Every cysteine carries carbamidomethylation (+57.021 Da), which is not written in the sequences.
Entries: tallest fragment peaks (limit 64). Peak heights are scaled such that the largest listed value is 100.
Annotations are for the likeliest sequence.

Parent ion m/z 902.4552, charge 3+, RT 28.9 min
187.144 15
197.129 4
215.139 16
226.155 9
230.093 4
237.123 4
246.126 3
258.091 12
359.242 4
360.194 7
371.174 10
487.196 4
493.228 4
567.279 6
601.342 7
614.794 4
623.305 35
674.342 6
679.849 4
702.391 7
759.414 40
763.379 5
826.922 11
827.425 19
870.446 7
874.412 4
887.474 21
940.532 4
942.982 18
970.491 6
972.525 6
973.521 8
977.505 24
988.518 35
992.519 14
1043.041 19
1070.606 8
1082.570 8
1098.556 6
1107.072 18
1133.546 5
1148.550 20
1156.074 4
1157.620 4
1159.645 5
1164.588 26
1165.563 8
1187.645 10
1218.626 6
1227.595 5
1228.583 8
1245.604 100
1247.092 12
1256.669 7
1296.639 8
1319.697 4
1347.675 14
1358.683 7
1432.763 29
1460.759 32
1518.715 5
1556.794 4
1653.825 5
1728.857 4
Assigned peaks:
ion	m/z
y3	359.242
y5	601.342
y6	702.391
y7	759.414
y8	887.474
y9	988.518
y10	1148.550
y11	1245.604
y11++	623.305
y12	1358.683
y12++	679.849
y13	1518.715
y15	1728.857
y16++	942.982
y17++	992.519
y18++	1043.041
y19++	1107.072
y20++	1164.588
y22++	1296.639
b2	215.139
b4	493.228
b8	977.505
b10	1187.645
b11	1347.675
b11++	674.342
b12	1460.759
y8-NH3	870.446
y11-H2O	1227.595
y11-NH3	1228.583
y11-NH3++	614.794
y19-NH3++	1098.556
y20-NH3++	1156.074
b2-H2O	197.129
b3-H2O	360.194
a2	187.144
a10	1159.645
a12	1432.763
PC internal	258.091
PIC internal	371.174
PCTQ internal	487.196
Leading candidate: LTYDQTVRPICLPCTQGTNQALR
Conf.: 99%
Modifications: only the fixed ones
Theoretical neutral mass: 2704.3425 Da
Precursor error: +0.5 ppm
Neutral mass: 2704.344 Da
Order not shown by the fragments: P9-I10, N19-Q20, A21-R23

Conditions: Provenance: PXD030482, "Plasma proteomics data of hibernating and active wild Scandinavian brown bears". Sample: Ursus arctos arctos. Recorded for this sample: material: blood plasma (EDTA); extract: 50K MWCO filter permeate. The protease here was trypsin. The instrument in this experiment was Q Exactive HF; ions were fragmented by HCD.